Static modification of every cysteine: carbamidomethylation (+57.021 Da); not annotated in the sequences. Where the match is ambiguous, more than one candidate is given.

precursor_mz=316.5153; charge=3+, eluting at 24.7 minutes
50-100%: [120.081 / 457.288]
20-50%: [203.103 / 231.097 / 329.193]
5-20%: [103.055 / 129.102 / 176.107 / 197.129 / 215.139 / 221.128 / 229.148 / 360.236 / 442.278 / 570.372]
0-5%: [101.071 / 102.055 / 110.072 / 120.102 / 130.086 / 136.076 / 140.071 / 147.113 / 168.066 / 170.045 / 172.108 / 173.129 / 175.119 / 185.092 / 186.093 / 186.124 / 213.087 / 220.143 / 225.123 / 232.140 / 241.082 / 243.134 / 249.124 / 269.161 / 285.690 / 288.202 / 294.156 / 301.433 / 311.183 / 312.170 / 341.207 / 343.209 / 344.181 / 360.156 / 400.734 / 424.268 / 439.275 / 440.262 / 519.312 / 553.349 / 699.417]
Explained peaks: y1 +K = 147.113, y3 +GR = 360.236, y4 +P = 457.288, y4^2+ = 229.148, y5 +L = 570.372, y5^2+ = 285.690, y6 +E = 699.417, y7^2+ +T = 400.734, b2 +FT = 249.124, y1-18 = 129.102, y1-17 = 130.086, y3-17 = 343.209, y3-17^2+ = 172.108, y4-18 = 439.275, y4-17 = 440.262, y5-17 = 553.349, y6-18^2+ = 341.207, b3-18 = 360.156, a2 = 221.128, TE-28 internal = 203.103, TE-18 internal = 213.087, EL-28 internal = 215.139, EL-18 internal = 225.123, TE internal = 231.097, EL internal = 243.134, PGR internal = 311.183, TEL internal = 344.181, LPGR internal = 424.268, E immonium = 102.055, F immonium = 120.081
Match: FTELPGRK
Probability correct: 99%
Formula: C43H70N12O12
Monoisotopic mass: 946.5236 Da
Precursor error: +0.5 ppm
Bonds covered: 6 of 7
Protein match: NADH dehydrogenase [ubiquinone] 1 alpha subcomplex subunit 10, mitochondrial (K9K3S9)
Protein positions: 285-292
Observed mass: 946.524 Da
Residues whose order the peaks leave open: G6-R7

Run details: Species of origin: Equus caballus. The digest was prepared with trypsin. Fragmentation was carried out by HCD, with Q Exactive HF as the instrument.